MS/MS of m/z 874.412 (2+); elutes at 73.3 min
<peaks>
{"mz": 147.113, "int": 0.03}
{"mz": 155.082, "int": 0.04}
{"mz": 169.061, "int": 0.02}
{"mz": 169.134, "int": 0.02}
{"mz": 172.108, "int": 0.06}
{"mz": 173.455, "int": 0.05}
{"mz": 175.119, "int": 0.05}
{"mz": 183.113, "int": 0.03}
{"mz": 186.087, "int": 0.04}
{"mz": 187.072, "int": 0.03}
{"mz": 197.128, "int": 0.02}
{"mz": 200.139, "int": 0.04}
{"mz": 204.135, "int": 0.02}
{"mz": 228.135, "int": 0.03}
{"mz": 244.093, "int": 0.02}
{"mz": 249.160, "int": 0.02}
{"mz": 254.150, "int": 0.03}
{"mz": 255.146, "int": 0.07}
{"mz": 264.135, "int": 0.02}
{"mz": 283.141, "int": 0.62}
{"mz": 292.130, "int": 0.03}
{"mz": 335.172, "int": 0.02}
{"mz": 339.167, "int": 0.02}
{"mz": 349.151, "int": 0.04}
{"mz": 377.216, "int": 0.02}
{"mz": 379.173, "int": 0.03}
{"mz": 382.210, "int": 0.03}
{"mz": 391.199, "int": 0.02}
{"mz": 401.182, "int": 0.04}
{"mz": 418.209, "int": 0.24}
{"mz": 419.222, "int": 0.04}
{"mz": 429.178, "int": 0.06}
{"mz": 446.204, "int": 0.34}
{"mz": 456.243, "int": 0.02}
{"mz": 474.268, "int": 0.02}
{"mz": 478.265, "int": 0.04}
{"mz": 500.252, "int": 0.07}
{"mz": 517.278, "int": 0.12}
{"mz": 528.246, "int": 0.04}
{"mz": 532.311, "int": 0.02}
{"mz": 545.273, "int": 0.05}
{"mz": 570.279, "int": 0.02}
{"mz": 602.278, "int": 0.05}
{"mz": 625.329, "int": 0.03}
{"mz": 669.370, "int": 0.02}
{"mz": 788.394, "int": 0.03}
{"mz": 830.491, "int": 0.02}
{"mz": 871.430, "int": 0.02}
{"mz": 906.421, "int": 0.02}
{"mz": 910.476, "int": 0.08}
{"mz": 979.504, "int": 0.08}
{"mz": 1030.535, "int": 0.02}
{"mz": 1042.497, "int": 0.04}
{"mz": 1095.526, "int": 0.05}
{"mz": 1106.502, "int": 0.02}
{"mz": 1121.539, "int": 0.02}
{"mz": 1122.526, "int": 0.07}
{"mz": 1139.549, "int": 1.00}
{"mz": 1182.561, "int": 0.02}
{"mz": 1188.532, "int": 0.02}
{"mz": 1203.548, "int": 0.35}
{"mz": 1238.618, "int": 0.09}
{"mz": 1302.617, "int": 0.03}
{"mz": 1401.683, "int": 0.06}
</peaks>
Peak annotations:
155.082  b2
175.119  y1
254.150  internal-VPG
255.146  a3
283.141  b3
349.151  internal-GQY
377.216  y3
391.199  internal-QYV
418.209  a4
429.178  b4-NH3
446.204  b4
478.265  y4
517.278  a5
528.246  b5-NH3
545.273  b5
570.279  y10-CH4SO²⁺
602.278  y10²⁺
625.329  y5
788.394  y6
871.430  y7-CH4SO
1042.497  y9-CH4SO
1106.502  y9
1139.549  y10-CH4SO
1203.548  y10
1238.618  y11-CH4SO
1302.617  y11
1401.683  y12-CH4SO
Best hit: PGQYVPGNM[Oxidation]YFTTTR (prob. 99%)
Elemental formula: C78H114N20O24S; Monoisotopic mass: 1746.8036 Da; Bonds covered: 10 of 14; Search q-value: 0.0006; Species: Fusobacterium nucleatum

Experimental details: The sample was prepared from Fusobacterium nucleatum subsp. nucleatum ATCC 23726. Sample details: strain: ATCC 23726; material: cells; genome: NZ_CP028109.1. Proteins were cut into peptides with trypsin. Setup: Orbitrap Fusion, HCD.